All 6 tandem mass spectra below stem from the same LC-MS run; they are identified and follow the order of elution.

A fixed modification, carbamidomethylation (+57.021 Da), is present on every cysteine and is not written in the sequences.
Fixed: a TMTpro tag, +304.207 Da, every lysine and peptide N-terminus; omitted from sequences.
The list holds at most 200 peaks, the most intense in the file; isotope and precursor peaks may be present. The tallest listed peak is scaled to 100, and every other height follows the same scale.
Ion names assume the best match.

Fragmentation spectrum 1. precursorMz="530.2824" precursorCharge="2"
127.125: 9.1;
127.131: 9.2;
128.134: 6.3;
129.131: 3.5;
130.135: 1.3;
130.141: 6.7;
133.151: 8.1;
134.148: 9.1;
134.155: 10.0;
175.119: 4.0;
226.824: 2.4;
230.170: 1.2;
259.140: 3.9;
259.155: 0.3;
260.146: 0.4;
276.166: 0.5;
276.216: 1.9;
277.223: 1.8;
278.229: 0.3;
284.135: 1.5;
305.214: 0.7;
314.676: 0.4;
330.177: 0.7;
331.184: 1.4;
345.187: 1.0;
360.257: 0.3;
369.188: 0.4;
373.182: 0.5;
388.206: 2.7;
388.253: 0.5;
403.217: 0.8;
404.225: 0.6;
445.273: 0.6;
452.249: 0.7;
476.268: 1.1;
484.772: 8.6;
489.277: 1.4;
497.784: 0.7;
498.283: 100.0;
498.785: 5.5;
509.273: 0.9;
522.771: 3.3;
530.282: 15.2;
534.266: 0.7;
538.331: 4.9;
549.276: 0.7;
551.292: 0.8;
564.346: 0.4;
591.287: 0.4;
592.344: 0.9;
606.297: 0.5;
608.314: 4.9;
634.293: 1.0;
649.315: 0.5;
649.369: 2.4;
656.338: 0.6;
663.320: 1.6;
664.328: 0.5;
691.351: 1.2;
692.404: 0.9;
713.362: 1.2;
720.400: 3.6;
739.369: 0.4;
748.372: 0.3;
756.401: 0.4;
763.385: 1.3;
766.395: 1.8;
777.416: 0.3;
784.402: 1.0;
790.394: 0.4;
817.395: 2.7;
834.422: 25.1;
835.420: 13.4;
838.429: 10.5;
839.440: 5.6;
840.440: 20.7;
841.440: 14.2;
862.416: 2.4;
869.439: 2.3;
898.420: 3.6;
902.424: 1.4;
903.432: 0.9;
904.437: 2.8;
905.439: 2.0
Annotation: 175.119 (y1 +R); 276.166 (y2 +T); 551.292 (y5 +FGA); 608.314 (y6 +G); 452.249 (b1 +M[Oxidation]); 509.273 (b2 +G); 656.338 (b3 +F); 713.362 (b4 +G); 784.402 (b5 +A); 259.140 (y2-NH3); 330.177 (y3-NH3); 534.266 (y5-NH3); 591.287 (y6-NH3); 445.273 (b2-CH4SO); 592.344 (b3-CH4SO); 720.400 (b5-CH4SO); 766.395 (b5-H2O); 756.401 (a5); 498.283 (parent-CH4SO²⁺); 530.282 (parent²⁺); 305.214 (cleaved tag); 127.125 (reporter); 127.131 (reporter); 128.134 (reporter); 129.131 (reporter); 130.135 (reporter); 130.141 (reporter); 133.151 (reporter); 134.148 (reporter); 134.155 (reporter); 260.146 (y2-NH3 isotope); 498.785 (parent-CH4SO²⁺ isotope)
Ranking: {"M[Oxidation]GFGATR": "90%"}

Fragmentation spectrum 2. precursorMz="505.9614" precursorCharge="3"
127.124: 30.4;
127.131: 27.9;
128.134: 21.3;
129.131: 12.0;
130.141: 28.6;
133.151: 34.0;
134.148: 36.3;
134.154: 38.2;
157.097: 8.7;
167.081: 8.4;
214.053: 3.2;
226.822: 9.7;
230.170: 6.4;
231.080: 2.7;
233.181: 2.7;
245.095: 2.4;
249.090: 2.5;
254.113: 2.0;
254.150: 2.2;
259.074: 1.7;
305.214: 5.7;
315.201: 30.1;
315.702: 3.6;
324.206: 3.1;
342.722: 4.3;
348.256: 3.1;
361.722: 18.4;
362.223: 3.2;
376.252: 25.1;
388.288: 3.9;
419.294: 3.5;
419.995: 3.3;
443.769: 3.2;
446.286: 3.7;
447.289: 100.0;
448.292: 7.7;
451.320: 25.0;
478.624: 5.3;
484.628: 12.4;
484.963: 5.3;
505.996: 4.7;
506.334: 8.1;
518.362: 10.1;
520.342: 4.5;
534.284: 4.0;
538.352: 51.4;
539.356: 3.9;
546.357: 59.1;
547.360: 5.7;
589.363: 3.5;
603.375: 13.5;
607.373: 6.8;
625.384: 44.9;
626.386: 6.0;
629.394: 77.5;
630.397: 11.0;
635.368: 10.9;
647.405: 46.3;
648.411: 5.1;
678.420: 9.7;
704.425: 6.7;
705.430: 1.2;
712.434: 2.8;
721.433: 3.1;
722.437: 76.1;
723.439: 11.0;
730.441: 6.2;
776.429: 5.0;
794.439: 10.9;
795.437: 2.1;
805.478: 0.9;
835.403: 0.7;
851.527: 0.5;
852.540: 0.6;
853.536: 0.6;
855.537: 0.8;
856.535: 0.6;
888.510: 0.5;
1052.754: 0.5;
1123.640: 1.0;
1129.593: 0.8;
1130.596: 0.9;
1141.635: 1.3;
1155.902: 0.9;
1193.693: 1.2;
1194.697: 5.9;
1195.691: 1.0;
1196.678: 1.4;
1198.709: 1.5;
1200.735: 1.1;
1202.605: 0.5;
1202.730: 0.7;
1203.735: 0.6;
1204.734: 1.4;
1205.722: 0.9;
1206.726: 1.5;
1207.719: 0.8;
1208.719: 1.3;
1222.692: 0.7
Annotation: 451.320 (y1 +K); 538.352 (y2 +S); 625.384 (y3 +S); 722.437 (y4 +P); 361.722 (y4²⁺); 376.252 (b1 +A); 447.289 (b2 +A); 546.357 (b3 +V); 647.405 (b4 +T); 794.439 (b5 +M[Oxidation]); 520.342 (y2-H2O); 607.373 (y3-H2O); 704.425 (y4-H2O); 805.478 (y5-CH4SO); 629.394 (b4-H2O); 730.441 (b5-CH4SO); 776.429 (b5-H2O); 348.256 (a1); 419.294 (a2); 518.362 (a3); 484.628 (parent-CH4SO³⁺); 231.080 (internal TM[Oxidation]-H2O); 245.095 (internal M[Oxidation]P); 249.090 (internal TM[Oxidation]); 305.214 (cleaved tag); 127.124 (reporter); 127.131 (reporter); 128.134 (reporter); 129.131 (reporter); 130.141 (reporter); 133.151 (reporter); 134.148 (reporter); 134.154 (reporter); 362.223 (y4²⁺ isotope); 448.292 (b2 isotope); 484.963 (parent-CH4SO³⁺ isotope); 539.356 (y2 isotope); 547.360 (b3 isotope); 626.386 (y3 isotope); 630.397 (b4-H2O isotope); 648.411 (b4 isotope); 705.430 (y4-H2O isotope); 723.439 (y4 isotope); 795.437 (b5 isotope)
Ranking: {"AAVTM[Oxidation]PSSK": "99%"}

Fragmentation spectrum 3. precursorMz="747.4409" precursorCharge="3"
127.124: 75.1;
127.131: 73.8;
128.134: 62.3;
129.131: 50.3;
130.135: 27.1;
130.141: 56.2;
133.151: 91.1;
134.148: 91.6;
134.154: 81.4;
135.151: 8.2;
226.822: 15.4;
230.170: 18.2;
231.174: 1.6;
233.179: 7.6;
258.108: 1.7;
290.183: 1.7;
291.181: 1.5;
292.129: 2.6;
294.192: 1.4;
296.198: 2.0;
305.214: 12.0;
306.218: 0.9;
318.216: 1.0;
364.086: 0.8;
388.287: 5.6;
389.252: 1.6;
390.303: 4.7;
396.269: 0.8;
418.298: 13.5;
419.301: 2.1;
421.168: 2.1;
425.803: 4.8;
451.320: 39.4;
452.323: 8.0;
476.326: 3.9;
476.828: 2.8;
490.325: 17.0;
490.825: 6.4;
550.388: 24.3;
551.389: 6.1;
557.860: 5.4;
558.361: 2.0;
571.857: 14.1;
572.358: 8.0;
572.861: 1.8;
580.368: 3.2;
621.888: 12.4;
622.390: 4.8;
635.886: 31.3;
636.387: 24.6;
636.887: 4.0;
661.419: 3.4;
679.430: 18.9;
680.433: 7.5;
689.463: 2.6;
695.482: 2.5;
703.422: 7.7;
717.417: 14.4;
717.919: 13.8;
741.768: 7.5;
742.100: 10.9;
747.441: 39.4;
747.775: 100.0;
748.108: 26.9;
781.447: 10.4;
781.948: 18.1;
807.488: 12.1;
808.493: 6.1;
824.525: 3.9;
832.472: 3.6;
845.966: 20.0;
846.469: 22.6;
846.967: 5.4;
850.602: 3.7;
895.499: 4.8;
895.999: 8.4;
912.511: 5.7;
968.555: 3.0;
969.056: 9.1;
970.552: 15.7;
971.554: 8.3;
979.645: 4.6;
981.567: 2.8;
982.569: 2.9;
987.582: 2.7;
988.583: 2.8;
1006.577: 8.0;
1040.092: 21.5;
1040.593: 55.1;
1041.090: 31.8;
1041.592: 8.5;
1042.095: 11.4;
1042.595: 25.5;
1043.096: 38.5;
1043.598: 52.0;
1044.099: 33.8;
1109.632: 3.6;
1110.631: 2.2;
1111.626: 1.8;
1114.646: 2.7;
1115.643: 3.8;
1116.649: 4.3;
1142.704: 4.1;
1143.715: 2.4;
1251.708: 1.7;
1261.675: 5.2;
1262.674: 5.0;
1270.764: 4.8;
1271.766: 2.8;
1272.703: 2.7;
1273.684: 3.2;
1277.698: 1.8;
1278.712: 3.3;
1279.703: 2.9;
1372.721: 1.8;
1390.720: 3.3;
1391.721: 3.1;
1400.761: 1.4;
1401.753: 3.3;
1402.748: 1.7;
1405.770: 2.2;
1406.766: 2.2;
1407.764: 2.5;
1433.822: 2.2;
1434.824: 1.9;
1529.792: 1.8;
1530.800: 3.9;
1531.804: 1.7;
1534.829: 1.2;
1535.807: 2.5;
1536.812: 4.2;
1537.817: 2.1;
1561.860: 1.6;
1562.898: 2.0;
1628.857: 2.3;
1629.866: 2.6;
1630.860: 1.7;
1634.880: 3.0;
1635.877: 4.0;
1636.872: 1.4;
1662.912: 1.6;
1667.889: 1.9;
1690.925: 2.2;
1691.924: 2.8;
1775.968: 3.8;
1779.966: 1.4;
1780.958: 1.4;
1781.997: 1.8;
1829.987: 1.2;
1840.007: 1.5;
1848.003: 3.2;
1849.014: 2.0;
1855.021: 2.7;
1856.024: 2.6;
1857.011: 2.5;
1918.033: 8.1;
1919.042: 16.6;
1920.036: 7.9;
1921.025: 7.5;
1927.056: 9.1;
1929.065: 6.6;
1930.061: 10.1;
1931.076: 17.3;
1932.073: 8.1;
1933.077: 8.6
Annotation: 451.320 (y1 +K); 550.388 (y2 +V); 679.430 (y3 +E); 807.488 (y4 +Q); 970.552 (y5 +Y); 1261.675 (y7 +YQ); 1390.720 (y8 +E); 418.298 (b1 +L); 850.602 (b2 +K); 425.803 (b2²⁺); 979.645 (b3 +E); 490.325 (b3²⁺); 1142.704 (b4 +Y); 571.857 (b4²⁺); 1270.764 (b5 +Q); 635.886 (b5²⁺); 1433.822 (b6 +Y); 717.417 (b6²⁺); 781.447 (b7²⁺ +Q); 1690.925 (b8 +E); 845.966 (b8²⁺); 895.499 (b9²⁺ +V); 661.419 (y3-H2O); 390.303 (a1); 741.768 (parent-NH3³⁺); 747.441 (parent³⁺); 421.168 (internal EYQ); 305.214 (cleaved tag); 127.124 (reporter); 127.131 (reporter); 128.134 (reporter); 129.131 (reporter); 130.135 (reporter); 130.141 (reporter); 133.151 (reporter); 134.148 (reporter); 134.154 (reporter); 135.151 (reporter); 306.218 (cleaved tag isotope); 419.301 (b1 isotope); 452.323 (y1 isotope); 490.825 (b3²⁺ isotope); 551.389 (y2 isotope); 572.358 (b4²⁺ isotope); 572.861 (b4²⁺ 2nd isotope); 636.387 (b5²⁺ isotope); 636.887 (b5²⁺ 2nd isotope); 680.433 (y3 isotope); 717.919 (b6²⁺ isotope); 742.100 (parent-NH3³⁺ isotope); 747.775 (parent³⁺ isotope); 748.108 (parent³⁺ 2nd isotope); 781.948 (b7²⁺ isotope); 808.493 (y4 isotope); 846.469 (b8²⁺ isotope); 846.967 (b8²⁺ 2nd isotope); 895.999 (b9²⁺ isotope); 971.554 (y5 isotope); 1143.715 (b4 isotope); 1262.674 (y7 isotope); 1271.766 (b5 isotope); 1391.721 (y8 isotope); 1434.824 (b6 isotope); 1691.924 (b8 isotope)
Ranking: {"LKEYQYQEVK": "99%"}

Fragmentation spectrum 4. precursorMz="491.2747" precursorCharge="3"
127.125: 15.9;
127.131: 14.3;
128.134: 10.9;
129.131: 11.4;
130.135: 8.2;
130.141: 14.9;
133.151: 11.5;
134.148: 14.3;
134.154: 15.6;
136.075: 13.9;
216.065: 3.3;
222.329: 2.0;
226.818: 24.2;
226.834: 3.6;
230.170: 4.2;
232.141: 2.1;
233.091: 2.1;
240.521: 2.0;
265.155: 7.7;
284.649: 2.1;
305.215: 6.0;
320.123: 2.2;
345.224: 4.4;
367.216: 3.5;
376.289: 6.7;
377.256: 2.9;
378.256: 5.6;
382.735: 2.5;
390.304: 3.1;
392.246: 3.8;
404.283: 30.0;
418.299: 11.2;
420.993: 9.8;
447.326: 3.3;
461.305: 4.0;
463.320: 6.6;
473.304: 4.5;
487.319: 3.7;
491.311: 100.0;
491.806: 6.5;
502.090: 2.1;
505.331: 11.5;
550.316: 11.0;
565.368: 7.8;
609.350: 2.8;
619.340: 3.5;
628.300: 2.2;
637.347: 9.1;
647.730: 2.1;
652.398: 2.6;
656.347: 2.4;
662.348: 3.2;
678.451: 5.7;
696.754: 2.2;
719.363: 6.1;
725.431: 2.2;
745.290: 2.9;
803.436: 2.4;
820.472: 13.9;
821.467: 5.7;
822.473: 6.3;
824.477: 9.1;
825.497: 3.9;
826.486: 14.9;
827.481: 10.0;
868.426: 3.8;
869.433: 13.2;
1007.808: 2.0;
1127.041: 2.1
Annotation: 232.141 (y2 +GR); 345.224 (y3 +I); 662.348 (y6 +STE); 719.363 (y7 +G); 418.299 (b1 +L); 505.331 (b2 +S); 652.398 (b3 +F); 487.319 (b2-H2O); 390.304 (a1); 305.215 (cleaved tag); 127.125 (reporter); 127.131 (reporter); 128.134 (reporter); 129.131 (reporter); 130.135 (reporter); 130.141 (reporter); 133.151 (reporter); 134.148 (reporter); 134.154 (reporter)
Ranking: {"LSFTGSTEIGR": "90%"}

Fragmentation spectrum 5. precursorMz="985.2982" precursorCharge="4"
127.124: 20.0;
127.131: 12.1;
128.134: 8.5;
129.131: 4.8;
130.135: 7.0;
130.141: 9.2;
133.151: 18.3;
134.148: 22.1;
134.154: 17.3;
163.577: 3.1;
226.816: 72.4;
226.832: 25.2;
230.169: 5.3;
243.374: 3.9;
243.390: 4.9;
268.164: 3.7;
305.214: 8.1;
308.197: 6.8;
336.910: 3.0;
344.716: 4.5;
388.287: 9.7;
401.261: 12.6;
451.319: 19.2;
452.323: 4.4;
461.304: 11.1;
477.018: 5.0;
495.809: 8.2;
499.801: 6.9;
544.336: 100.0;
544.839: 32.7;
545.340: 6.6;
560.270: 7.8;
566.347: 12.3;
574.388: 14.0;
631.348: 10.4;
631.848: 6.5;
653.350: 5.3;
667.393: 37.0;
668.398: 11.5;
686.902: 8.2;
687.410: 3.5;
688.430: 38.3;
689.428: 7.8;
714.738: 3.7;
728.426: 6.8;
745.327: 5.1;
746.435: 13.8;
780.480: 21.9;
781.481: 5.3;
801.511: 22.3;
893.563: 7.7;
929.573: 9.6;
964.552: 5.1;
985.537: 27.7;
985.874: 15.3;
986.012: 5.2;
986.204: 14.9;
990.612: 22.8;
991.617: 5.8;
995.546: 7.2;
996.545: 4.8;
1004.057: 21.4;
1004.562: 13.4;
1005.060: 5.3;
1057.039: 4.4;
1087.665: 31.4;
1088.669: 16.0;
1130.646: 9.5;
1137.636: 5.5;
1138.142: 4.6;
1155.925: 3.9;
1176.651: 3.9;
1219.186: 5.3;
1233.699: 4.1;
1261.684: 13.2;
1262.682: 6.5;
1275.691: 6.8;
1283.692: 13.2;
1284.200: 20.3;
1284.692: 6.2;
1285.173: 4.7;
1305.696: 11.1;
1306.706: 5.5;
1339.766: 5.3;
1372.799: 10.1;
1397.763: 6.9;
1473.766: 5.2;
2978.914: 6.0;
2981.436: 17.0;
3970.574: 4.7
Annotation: 451.319 (y1 +K); 566.347 (y2 +D); 667.393 (y3 +T); 780.480 (y4 +I); 893.563 (y5 +I); 990.612 (y6 +P); 495.809 (y6²⁺); 1087.665 (y7 +P); 544.336 (y7²⁺); 1372.799 (y10 +PTS); 686.902 (y10²⁺); 461.304 (b2 +GV); 574.388 (b3 +L); 688.430 (b4 +N); 801.511 (b5 +L); 929.573 (b6 +Q); 1130.646 (b8 +SN); 1261.684 (b9 +M); 1473.766 (b11 +PD); 1004.057 (b13²⁺ +TK); 1137.636 (b16²⁺ +PGL); 1283.692 (b18²⁺ +YE); 995.546 (b13-NH3²⁺); 1233.699 (a9); 268.164 (internal PGL); 308.197 (internal PPI); 560.270 (internal PGLYE); 746.435 (internal PDTK); 305.214 (cleaved tag); 127.124 (reporter); 127.131 (reporter); 128.134 (reporter); 129.131 (reporter); 130.135 (reporter); 130.141 (reporter); 133.151 (reporter); 134.148 (reporter); 134.154 (reporter); 452.323 (y1 isotope); 544.839 (y7²⁺ isotope); 545.340 (y7²⁺ 2nd isotope); 668.398 (y3 isotope); 687.410 (y10²⁺ isotope); 689.428 (b4 isotope); 781.481 (y4 isotope); 991.617 (y6 isotope); 1004.562 (b13²⁺ isotope); 1005.060 (b13²⁺ 2nd isotope); 1088.669 (y7 isotope); 1138.142 (b16²⁺ isotope); 1262.682 (b9 isotope); 1284.200 (b18²⁺ isotope); 1284.692 (b18²⁺ 2nd isotope)
Ranking: {"GVLNLQSNMPDTKPGLYEPTSPPIITDK": "99%"}

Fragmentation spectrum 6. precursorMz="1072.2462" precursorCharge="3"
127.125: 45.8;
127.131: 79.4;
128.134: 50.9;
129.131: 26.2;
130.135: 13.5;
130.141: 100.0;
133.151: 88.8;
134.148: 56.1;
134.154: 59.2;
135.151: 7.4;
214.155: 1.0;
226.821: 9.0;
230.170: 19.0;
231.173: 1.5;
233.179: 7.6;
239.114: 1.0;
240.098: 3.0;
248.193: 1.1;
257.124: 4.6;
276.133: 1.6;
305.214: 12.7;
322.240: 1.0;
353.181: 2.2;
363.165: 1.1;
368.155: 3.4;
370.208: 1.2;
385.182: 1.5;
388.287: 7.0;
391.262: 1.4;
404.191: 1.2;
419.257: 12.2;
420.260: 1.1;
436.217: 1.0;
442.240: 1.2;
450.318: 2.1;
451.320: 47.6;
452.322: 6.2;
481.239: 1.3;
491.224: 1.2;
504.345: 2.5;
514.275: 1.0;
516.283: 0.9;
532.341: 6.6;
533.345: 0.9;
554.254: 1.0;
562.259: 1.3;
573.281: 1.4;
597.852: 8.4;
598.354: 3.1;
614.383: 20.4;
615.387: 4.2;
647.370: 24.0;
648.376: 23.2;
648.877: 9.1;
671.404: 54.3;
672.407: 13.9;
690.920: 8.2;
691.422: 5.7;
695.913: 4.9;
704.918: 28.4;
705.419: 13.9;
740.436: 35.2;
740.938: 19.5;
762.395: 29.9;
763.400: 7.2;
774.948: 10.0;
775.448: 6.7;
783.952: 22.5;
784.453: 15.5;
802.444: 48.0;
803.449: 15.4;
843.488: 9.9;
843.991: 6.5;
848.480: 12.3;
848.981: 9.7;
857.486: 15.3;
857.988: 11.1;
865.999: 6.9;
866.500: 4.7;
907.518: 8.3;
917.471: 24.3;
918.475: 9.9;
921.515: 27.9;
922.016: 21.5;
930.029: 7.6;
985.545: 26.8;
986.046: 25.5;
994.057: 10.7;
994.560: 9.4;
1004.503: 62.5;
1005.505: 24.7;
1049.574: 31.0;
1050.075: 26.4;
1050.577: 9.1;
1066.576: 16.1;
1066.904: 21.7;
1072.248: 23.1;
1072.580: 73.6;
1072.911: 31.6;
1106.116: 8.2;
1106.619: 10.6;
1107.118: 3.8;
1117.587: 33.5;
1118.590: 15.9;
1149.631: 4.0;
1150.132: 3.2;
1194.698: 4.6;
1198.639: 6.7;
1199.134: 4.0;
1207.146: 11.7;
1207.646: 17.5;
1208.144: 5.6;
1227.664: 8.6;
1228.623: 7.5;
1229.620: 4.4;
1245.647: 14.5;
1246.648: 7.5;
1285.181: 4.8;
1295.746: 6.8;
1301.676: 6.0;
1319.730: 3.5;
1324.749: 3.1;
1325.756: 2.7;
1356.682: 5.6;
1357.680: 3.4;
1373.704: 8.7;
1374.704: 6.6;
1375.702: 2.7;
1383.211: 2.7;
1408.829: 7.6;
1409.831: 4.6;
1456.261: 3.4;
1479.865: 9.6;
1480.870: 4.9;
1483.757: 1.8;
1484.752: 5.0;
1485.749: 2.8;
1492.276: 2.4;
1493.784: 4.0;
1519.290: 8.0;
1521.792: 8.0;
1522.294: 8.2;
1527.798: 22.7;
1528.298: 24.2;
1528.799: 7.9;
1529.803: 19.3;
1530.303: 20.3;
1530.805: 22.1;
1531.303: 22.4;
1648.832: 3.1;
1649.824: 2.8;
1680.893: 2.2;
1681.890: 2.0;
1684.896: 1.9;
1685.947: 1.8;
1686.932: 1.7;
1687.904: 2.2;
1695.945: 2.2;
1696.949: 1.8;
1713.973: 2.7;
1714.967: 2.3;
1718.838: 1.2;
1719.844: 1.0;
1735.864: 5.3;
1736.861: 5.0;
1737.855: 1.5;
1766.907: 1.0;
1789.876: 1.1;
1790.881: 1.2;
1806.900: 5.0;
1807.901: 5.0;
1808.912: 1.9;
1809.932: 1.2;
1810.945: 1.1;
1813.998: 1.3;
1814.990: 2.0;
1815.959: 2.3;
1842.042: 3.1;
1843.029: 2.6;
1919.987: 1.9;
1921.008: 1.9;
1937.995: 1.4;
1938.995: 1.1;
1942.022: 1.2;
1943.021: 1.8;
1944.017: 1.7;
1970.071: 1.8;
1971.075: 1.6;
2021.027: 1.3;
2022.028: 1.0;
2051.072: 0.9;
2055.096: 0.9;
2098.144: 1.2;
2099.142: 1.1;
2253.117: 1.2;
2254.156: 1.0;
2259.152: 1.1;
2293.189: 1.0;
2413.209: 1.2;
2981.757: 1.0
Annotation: 451.320 (y1 +K); 614.383 (y2 +Y); 671.404 (y3 +G); 802.444 (y4 +M); 917.471 (y5 +D); 1004.503 (y6 +S); 1117.587 (y7 +L); 1245.647 (y8 +Q); 1373.704 (y9 +Q); 1648.832 (y11 +FQ); 1735.864 (y12 +S); 1806.900 (y13 +A); 1919.987 (y14 +I); 2021.027 (y15 +T); 419.257 (b1 +N); 532.341 (b2 +L); 647.370 (b3 +D); 762.395 (b4 +D); 1194.698 (b5 +K); 597.852 (b5²⁺); 1295.746 (b6 +T); 1408.829 (b7 +I); 704.918 (b7²⁺); 1479.865 (b8 +A); 740.436 (b8²⁺); 783.952 (b9²⁺ +S); 1713.973 (b10 +F); 857.486 (b10²⁺); 921.515 (b11²⁺ +Q); 1970.071 (b12 +Q); 985.545 (b12²⁺); 2098.144 (b13 +Q); 1049.574 (b13²⁺); 1106.116 (b14²⁺ +L); 1149.631 (b15²⁺ +S); 1207.146 (b16²⁺ +D); 1228.623 (y8-NH3); 1356.682 (y9-NH3); 1483.757 (y10-H2O); 1718.838 (y12-NH3); 1789.876 (y13-NH3); 695.913 (b7-H2O²⁺); 774.948 (b9-H2O²⁺); 1695.945 (b10-H2O); 848.480 (b10-H2O²⁺); 1198.639 (b16-NH3²⁺); 391.262 (a1); 504.345 (a2); 1066.576 (parent-NH3³⁺); 1072.248 (parent³⁺); 257.124 (internal QQ); 276.133 (internal FQ); 363.165 (internal SFQ); 370.208 (internal QQL); 385.182 (internal QQQ); 404.191 (internal FQQ); 491.224 (internal SFQQ); 305.214 (cleaved tag); 127.125 (reporter); 127.131 (reporter); 128.134 (reporter); 129.131 (reporter); 130.135 (reporter); 130.141 (reporter); 133.151 (reporter); 134.148 (reporter); 134.154 (reporter); 135.151 (reporter); 420.260 (b1 isotope); 452.322 (y1 isotope); 533.345 (b2 isotope); 598.354 (b5²⁺ isotope); 615.387 (y2 isotope); 672.407 (y3 isotope); 705.419 (b7²⁺ isotope); 740.938 (b8²⁺ isotope); 763.400 (b4 isotope); 775.448 (b9-H2O²⁺ isotope); 784.453 (b9²⁺ isotope); 803.449 (y4 isotope); 848.981 (b10-H2O²⁺ isotope); 857.988 (b10²⁺ isotope); 918.475 (y5 isotope); 922.016 (b11²⁺ isotope); 986.046 (b12²⁺ isotope); 1005.505 (y6 isotope); 1050.075 (b13²⁺ isotope); 1050.577 (b13²⁺ 2nd isotope); 1066.904 (parent-NH3³⁺ isotope); 1072.580 (parent³⁺ isotope); 1072.911 (parent³⁺ 2nd isotope); 1106.619 (b14²⁺ isotope); 1107.118 (b14²⁺ 2nd isotope); 1118.590 (y7 isotope); 1150.132 (b15²⁺ isotope); 1199.134 (b16-NH3²⁺ isotope); 1207.646 (b16²⁺ isotope); 1208.144 (b16²⁺ 2nd isotope); 1229.620 (y8-NH3 isotope); 1246.648 (y8 isotope); 1357.680 (y9-NH3 isotope); 1374.704 (y9 isotope); 1375.702 (y9 2nd isotope); 1409.831 (b7 isotope); 1480.870 (b8 isotope); 1649.824 (y11 isotope); 1696.949 (b10-H2O isotope); 1714.967 (b10 isotope); 1719.844 (y12-NH3 isotope); 1736.861 (y12 isotope); 1737.855 (y12 2nd isotope); 1790.881 (y13-NH3 isotope); 1807.901 (y13 isotope); 1808.912 (y13 2nd isotope); 1971.075 (b12 isotope); 2022.028 (y15 isotope); 2099.142 (b13 isotope)
Ranking: {"NLDDKTIASFQQQLSDMGYK": "99%"}

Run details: Peptides were generated by digestion with trypsin. Acquisition instrument: Orbitrap Fusion Lumos.